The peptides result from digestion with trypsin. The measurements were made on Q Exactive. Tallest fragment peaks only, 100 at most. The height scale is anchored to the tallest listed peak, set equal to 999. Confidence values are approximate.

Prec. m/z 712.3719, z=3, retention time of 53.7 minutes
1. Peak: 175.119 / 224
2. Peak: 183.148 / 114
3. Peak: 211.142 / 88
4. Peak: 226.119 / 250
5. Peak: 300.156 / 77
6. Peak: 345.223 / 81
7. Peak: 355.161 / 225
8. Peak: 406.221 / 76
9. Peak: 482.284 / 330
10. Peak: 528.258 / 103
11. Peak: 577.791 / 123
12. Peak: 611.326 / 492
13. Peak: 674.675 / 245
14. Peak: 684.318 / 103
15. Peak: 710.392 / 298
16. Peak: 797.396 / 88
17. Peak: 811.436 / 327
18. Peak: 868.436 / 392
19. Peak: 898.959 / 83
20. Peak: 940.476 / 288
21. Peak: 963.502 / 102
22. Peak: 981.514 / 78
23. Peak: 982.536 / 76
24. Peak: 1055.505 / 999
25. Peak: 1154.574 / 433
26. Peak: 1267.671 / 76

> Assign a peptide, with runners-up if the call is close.
LPQETLDALVDETVEHAVR, probability 0.99

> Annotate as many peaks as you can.
175.119 = y1; 183.148 = a2; 211.142 = b2; 226.119 = internal-PQ; 300.156 = internal-LDA; 345.223 = y3; 355.161 = internal-PQE; 406.221 = y7^2+; 482.284 = y4; 528.258 = y9^2+; 577.791 = y10^2+; 611.326 = y5; 674.675 = y18^3+; 684.318 = internal-PQETLD; 710.392 = y6; 797.396 = b7; 811.436 = y7; 868.436 = b8; 898.959 = y16^2+; 940.476 = y8; 963.502 = b9-H2O; 981.514 = b9; 1055.505 = y9; 1154.574 = y10; 1267.671 = y11